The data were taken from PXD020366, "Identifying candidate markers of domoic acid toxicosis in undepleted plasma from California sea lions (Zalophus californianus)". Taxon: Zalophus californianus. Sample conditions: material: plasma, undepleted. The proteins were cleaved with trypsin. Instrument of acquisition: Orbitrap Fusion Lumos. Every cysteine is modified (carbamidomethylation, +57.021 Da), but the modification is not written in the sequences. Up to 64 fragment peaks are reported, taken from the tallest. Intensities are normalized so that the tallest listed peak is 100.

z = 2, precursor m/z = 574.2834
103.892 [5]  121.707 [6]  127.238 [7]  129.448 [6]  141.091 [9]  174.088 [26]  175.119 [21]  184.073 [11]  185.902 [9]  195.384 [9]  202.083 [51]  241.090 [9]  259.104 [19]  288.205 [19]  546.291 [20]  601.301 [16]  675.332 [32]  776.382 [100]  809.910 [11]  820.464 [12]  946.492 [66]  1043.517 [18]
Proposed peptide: NSGLTEEEIR
ID confidence: 0.99
Modified residues: none
Theoretical neutral mass: 1146.5517 Da
Precursor error: +0.5 ppm
Share of listed intensity explained: 76%
Bonds covered: 7 of 9
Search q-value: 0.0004
Taxon: Zalophus californianus
Neutral mass: 1146.552 Da
Order not fixed by the main ion series: N1-S2
Explained peaks:
m/z 174.088: a2+
m/z 175.119: y1+
m/z 184.073: b2-H2O+
m/z 202.083: b2+
m/z 259.104: b3+
m/z 288.205: y2+
m/z 546.291: y4+
m/z 675.332: y5+
m/z 776.382: y6+
m/z 946.492: y8+